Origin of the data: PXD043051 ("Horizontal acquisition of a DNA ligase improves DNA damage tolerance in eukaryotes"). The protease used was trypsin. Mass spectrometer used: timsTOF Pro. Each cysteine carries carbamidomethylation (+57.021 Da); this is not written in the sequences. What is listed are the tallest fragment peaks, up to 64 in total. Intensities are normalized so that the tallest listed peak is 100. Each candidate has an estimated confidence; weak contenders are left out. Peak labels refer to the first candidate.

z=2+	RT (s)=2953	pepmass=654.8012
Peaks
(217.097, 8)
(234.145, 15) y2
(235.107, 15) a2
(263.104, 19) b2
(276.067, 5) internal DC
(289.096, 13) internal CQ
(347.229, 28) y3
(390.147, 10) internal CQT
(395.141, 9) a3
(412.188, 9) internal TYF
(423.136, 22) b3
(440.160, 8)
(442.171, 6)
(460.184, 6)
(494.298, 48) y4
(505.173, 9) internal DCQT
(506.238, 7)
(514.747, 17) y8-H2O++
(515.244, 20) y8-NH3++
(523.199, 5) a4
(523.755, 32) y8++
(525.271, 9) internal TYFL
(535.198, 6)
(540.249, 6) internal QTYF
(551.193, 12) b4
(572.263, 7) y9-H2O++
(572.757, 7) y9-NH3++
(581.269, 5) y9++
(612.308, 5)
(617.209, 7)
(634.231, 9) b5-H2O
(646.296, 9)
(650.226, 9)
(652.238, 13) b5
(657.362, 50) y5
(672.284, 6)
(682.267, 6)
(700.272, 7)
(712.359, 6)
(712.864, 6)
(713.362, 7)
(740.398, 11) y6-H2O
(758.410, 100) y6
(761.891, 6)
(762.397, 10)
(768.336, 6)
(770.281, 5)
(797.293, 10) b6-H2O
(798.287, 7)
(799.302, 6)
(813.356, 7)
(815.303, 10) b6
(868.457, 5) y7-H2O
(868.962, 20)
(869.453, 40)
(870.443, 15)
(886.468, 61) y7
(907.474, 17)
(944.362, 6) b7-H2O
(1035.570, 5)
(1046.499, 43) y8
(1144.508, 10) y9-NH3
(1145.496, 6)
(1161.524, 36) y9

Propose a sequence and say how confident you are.
FDCQTYFLSK
Match confidence: 0.99

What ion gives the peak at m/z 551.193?
m/z 551.193 is b4: the first 4 residues (FDCQ), charge 1+.

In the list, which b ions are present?
b2, b3, b4, b5 and b6.

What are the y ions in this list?
y2, y3, y4, y5, y6, y7, y8 and y9.

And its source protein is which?
Elongation factor Tu (EDS130_LOCUS22322, A0A814SAM4, Adineta ricciae), residues 349 to 358; it is shared, with other genes numbering 6.